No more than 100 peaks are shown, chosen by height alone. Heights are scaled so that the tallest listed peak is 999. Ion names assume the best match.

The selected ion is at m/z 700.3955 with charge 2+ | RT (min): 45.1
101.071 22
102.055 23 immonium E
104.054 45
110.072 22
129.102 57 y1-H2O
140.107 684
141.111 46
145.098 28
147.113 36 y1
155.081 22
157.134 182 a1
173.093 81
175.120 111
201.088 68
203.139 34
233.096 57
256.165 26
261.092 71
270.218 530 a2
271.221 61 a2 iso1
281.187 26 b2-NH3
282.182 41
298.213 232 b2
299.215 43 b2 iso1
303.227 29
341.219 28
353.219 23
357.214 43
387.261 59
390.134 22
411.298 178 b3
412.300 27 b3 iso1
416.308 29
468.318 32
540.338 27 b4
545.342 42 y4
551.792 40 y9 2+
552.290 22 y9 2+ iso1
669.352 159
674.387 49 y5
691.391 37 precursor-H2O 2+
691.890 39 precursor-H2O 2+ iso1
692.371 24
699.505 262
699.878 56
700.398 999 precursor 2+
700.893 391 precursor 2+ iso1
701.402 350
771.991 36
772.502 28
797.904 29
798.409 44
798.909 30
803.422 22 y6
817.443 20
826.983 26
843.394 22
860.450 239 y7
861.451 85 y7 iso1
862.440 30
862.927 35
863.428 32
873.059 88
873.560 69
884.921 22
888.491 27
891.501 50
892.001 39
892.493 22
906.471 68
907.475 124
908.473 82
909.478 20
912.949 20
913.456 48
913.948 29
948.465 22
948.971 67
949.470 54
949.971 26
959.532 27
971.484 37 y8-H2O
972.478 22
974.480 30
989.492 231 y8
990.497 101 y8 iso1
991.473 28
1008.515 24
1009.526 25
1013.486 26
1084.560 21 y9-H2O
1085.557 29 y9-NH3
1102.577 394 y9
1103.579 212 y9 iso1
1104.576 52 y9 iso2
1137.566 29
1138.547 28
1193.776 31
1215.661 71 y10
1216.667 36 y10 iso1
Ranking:
* K(prop)LLEGEEERLK, probability 90%
Elemental formula: C61H106N16O21
Cleavages seen: 8 of 10
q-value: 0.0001
Precursor neutral mass: 1398.776 Da
Stretches of unproven order: E8-L10

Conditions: Sample origin: Homo sapiens. The study asks how pediatric glioma histone H3.3 mutations (K27M, G34R, G34V) affect histone modifications alongside aberrant DNA repair. U2OS cells expressing SNAP-tagged wild-type or mutant H3.3 were extracted, and histone bands were profiled for post-translational modifications by label-free LC-MS/MS, with solvent blanks included. Experimental condition: strain: U2OS; material: cells (histone gel bands from total extract). Proteins were subjected to digestion with trypsin. Instrument: Q Exactive HF; fragmentation: HCD.